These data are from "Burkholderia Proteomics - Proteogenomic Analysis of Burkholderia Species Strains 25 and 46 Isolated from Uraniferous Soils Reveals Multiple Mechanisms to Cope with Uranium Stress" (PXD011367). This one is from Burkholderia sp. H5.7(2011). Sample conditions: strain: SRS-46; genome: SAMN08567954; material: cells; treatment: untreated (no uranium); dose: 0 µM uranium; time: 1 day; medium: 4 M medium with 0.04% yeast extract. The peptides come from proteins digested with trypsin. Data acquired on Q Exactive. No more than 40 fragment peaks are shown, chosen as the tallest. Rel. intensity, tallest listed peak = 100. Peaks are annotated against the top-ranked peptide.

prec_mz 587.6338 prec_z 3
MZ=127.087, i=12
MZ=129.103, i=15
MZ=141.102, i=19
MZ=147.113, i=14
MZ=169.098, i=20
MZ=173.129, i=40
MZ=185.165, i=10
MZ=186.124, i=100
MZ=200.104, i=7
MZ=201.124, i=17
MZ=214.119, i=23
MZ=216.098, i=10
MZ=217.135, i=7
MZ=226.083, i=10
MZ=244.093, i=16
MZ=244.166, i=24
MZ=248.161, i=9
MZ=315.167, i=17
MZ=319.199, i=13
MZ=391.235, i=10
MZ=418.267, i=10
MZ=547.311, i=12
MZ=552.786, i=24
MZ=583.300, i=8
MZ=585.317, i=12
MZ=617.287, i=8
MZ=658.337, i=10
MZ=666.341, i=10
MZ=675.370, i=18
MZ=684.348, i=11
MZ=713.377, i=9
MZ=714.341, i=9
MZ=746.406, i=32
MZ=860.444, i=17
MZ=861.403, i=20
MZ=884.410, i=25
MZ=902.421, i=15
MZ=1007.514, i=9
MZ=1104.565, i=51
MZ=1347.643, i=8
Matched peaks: no assignments
Candidate: no peptide assigned
Measured neutral mass: 1759.880 Da